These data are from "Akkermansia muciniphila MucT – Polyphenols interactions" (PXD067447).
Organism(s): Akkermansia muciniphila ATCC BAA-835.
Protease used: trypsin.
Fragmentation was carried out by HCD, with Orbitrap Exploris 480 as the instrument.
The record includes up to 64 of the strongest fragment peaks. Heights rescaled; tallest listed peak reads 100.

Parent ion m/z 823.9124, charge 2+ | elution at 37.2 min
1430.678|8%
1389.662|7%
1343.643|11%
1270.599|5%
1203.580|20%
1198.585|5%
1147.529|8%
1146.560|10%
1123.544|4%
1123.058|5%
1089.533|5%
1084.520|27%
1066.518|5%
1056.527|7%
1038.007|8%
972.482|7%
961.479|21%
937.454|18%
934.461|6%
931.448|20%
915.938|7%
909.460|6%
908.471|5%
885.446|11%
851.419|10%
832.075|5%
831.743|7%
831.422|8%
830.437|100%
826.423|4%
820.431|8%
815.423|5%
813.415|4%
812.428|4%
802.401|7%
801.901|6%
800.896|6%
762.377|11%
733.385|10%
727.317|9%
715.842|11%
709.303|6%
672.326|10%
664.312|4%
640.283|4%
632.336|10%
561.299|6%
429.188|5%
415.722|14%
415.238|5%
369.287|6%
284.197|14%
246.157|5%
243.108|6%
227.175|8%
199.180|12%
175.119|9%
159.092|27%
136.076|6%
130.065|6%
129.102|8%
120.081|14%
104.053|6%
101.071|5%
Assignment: TRELFDFVETYAR
Confidence in the match: fairly confident
Formula: C75H111N19O23
Calculated monoisotopic mass: 1645.8100 Da
Precursor mass error: +0.1 ppm
Bonds covered: 6 of 12
From protein: DUF5069 domain-containing protein (Amuc_0504, B2UNX2)
Position in protein: 47-59
Species: Akkermansia muciniphila
Observed mass: 1645.810 Da
Order taken from the database: T1-R2, E3-L4, F5-D6, V8-Y11
Fragment assignments:
120.081,Imm-F
136.076,Imm-Y
175.119,y1
246.157,y2
762.377,b6
885.446,y7
909.460,b7
1147.529,y9
1389.662,y11